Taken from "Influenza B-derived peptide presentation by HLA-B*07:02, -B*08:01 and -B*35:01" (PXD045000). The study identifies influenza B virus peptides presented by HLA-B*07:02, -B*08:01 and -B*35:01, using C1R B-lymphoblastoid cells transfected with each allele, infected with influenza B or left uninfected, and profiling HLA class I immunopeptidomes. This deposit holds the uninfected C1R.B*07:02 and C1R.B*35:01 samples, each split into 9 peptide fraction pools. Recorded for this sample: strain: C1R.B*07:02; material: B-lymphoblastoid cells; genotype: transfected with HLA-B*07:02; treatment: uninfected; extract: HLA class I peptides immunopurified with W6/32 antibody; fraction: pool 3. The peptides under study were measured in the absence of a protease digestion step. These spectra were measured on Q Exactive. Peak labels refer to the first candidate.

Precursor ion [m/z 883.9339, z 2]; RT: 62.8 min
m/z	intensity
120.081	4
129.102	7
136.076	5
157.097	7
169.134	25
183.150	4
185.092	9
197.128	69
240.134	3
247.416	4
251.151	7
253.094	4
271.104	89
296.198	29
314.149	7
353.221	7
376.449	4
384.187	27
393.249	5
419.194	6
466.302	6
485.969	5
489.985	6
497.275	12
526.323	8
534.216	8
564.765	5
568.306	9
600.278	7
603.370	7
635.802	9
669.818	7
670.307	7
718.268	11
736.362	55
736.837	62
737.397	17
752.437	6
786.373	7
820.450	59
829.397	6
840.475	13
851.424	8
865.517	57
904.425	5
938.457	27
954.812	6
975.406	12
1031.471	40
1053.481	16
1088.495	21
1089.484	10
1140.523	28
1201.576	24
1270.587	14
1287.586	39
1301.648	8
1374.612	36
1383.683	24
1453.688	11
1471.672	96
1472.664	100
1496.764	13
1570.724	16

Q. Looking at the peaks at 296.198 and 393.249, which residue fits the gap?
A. The gap equals 97.051 and corresponds to proline (P), which has a residue mass of 97.053.

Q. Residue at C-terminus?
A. Aspartate, D.

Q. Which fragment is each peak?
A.
1472.664 y14+i
1471.672 y14
271.104 y2
197.128 b2
1031.471 b10
1287.586 y12
1374.612 y13
296.198 b3
1140.523 y11
938.457 y9
384.187 y3
169.134 a2
1383.683 b14
1053.481 y10
1570.724 y15
1270.587 b13
1496.764 b15
497.275 y4
568.306 y5
185.092 internal-PS
534.216 internal-PSFSD
851.424 y8
157.097 internal-PS-28
251.151 internal-IH
353.221 internal-PAAI
466.302 internal-PAAII
829.397 b8
419.194 internal-PSFS
393.249 b4
253.094 y2-18
120.081 F immonium
240.134 internal-PAA

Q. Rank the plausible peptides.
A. VPVPSFSDSDPAAIIHD 98%

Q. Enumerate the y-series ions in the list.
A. y2, y3, y4, y5, y8, y9, y10, y11, y12, y13, y14 and y15.

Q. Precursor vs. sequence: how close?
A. Computed m/z 883.9334, giving +0.5 ppm error.